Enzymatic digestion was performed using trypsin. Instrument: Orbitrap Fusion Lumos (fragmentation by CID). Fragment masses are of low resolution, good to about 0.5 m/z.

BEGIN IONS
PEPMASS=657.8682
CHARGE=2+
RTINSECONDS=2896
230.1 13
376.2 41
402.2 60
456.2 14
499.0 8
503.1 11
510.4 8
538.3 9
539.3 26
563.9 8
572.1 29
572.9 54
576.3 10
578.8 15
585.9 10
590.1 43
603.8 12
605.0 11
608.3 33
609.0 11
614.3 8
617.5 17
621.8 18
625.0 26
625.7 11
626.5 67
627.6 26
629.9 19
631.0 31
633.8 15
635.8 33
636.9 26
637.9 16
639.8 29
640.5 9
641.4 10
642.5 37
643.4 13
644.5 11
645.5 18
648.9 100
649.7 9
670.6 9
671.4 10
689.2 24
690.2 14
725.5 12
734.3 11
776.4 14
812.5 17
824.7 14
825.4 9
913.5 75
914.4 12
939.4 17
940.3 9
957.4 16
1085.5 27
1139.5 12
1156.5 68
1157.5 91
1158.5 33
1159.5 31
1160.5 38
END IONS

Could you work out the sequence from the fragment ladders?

The precursor's neutral mass is 1313.722 Da, given m/z 657.8682 and charge 2+.

y ladder, starting at 19.018 for water plus a proton, read from the C-terminus:
y1 376.2: +357.2 = K(+229.16)
y2 539.3: +163.1 = Y
y3 626.5: +87.2 = S
y4 725.5: +99.0 = V
y5 812.5: +87.0 = S
y6 913.5: +101.0 = T
MH+ - last y ion: 401.2 = maybe A + T, or D + G, after taking off the terminal +229.16; order not shown

b series read N-terminus first; origin at a proton (1.007):
b2 402.2: +401.2 = maybe A + T, or D + G, after taking off the terminal +229.16; order not shown
b3 503.1: +100.9 = T
b4 590.1: +87.0 = S
b5 689.2: +99.1 = V
b6 776.4: +87.2 = S
b7 939.4: +163.0 = Y
Last b ion to whole peptide (MH+, less water): 357.3 = K(+229.16)

Sequence with mass gaps: {401.2}TSVSYK(+229.16).

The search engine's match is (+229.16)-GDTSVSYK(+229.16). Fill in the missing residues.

401.2: (+229.16)-GD, 401.211 by calculation
Peptide mass: 1313.723 Da (calculated).

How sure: confident, 99%
Ion assignments: {"648.9": "precursor-H2O++", "913.5": "y6", "626.5": "y3", "402.2": "b2", "590.1": "b4", "376.2": "y1", "572.1": "b4-H2O", "539.3": "y2", "627.6": "y3 isotope", "689.2": "b5", "939.4": "b7", "812.5": "y5", "776.4": "b6", "725.5": "y4", "914.4": "y6 isotope", "503.1": "b3", "671.4": "b5-H2O", "940.3": "b7 isotope"}